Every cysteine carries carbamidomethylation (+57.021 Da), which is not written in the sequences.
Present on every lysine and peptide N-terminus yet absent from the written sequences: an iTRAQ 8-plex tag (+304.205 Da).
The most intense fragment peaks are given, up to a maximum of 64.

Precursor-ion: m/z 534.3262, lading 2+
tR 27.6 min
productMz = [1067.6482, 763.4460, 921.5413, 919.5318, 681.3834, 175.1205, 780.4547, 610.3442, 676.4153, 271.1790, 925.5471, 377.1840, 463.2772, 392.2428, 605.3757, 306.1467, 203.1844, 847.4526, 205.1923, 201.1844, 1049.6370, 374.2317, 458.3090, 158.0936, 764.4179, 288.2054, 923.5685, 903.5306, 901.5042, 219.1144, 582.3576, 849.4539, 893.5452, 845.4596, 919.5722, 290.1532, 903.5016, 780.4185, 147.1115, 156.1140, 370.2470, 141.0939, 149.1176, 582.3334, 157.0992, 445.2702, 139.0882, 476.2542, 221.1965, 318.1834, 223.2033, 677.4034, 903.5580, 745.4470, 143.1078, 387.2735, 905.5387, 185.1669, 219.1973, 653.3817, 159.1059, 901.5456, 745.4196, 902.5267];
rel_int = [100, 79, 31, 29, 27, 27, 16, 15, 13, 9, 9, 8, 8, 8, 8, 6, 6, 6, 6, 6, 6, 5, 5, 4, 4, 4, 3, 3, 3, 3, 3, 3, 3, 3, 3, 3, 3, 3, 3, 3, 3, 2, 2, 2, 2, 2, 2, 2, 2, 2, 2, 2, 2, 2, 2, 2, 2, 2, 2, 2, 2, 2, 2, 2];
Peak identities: 158.0936 (y1-NH3); 175.1205 (y1); 271.1790 (y2-NH3); 288.2054 (y2); 318.1834 (int. FAV); 370.2470 (y3-NH3); 387.2735 (y3); 392.2428 (b1); 445.2702 (b2-H2O); 458.3090 (y4); 463.2772 (b2); 582.3576 (a3); 605.3757 (y5); 610.3442 (b3); 676.4153 (y6); 681.3834 (b4); 780.4547 (b5); 893.5452 (b6); 1067.6482 (precursor)
Candidates, best first:
1. SAFAVIR (prob. 99%)
Modified residues: only the fixed ones | Precursor mass error: -5.9 ppm | Matched intensity: 48% | Backbone bonds with an ion: 6 of 6 | From protein: Calcium-activated chloride channel regulator 1 (CLCA1, A0ABI7YQI1) | Protein's organism: Felis catus | Precursor neutral mass: 1066.638 Da

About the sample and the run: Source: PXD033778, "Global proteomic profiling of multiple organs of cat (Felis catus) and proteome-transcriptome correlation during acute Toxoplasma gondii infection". The specimen is from Felis catus. Sample details: time: 7 days post-infection. Proteolytic enzyme: trypsin. Acquisition was done on TripleTOF 5600.